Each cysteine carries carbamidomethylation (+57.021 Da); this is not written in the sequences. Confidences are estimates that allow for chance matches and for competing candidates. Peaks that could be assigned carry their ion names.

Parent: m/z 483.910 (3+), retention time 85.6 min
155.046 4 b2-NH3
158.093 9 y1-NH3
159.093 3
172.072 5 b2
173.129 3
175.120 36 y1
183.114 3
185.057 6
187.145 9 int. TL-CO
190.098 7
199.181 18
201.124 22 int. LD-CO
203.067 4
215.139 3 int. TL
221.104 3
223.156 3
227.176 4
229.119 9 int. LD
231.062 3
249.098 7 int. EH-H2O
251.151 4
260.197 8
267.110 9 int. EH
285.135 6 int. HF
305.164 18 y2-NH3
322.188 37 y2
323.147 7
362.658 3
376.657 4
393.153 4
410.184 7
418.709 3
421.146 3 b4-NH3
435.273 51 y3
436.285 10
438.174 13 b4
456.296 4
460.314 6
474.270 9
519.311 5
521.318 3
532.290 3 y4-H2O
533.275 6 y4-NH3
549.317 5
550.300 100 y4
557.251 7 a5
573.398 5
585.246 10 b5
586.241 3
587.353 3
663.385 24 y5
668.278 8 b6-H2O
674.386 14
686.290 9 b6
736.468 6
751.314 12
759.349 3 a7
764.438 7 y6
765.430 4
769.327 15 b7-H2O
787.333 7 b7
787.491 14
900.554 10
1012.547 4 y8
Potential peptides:
  GNEHFTTLDIFR (high, 99%)
Theoretical neutral mass: 1448.7048 Da; Explained intensity: 68%; Backbone bonds with an ion: 9 of 11; Measured neutral mass: 1448.708 Da; Order not fixed by the main ion series: G1-N2, E3-H4

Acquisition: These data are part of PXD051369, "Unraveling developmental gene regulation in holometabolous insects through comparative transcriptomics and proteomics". Sample from Bombyx mori. Experimental condition: material: whole animal; time: pupa, day 3 post-pupation; stage: pupa. Protein cleavage by trypsin. The instrument in this experiment was Orbitrap Exploris 480; ions were fragmented by HCD.